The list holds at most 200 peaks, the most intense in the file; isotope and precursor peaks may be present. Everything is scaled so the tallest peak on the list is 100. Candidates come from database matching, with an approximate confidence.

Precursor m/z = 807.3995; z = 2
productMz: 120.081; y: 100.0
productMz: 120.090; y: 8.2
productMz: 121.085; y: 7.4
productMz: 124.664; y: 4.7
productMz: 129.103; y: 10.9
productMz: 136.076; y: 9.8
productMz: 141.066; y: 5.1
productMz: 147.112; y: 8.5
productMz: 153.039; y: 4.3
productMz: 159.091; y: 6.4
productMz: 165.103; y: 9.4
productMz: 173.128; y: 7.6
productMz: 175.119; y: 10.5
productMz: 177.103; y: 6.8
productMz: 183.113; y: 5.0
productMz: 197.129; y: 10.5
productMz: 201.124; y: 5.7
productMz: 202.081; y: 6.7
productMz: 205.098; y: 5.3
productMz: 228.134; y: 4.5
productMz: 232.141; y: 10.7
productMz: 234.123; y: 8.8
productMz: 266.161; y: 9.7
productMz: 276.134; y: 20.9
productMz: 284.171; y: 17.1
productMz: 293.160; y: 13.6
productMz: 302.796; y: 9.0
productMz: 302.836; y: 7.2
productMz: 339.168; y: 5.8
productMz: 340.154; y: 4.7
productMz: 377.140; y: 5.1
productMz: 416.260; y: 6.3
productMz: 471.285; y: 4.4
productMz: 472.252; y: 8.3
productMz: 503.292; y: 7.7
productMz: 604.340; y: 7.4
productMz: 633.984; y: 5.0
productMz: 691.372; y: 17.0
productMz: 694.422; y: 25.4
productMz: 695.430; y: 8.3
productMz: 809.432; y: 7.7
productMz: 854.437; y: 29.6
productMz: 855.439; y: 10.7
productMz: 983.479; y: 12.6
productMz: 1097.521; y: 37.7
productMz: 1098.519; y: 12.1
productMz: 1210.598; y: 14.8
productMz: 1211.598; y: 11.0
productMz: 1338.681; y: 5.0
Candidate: AGFQLNEYSTSALGR
Match confidence: near certain, 99%
Modified residues: none
Formula: C70H108N20O24
Mass error: -0.1 ppm
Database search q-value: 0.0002
Protein: Long-chain fatty acid transport protein (fadL, B4EZH7)
Ion assignments: 120.081 is imm(F) | 121.085 is imm(F) M+1 | 136.076 is imm(Y) | 175.119 is y1 | 177.103 is internal GF-28 | 205.098 is internal GF | 228.134 is internal LN | 232.141 is y2 | 276.134 is b3 | 416.260 is y4 | 503.292 is y5 | 604.340 is y6 | 691.372 is y7 | 854.437 is y8 | 855.439 is y8 M+1 | 983.479 is y9 | 1097.521 is y10 | 1098.519 is y10 M+1 | 1210.598 is y11 | 1211.598 is y11 M+1

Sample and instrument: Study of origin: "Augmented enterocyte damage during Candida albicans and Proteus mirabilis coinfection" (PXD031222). Species in the dataset: Candida albicans and Proteus mirabilis HI4320. The sample: strain: HI4320; medium: KBM cell culture medium; treatment: none (unconditioned medium); time: 5 h. Cleaved with trypsin. The mass spectrometer used for acquisition was Q Exactive HF.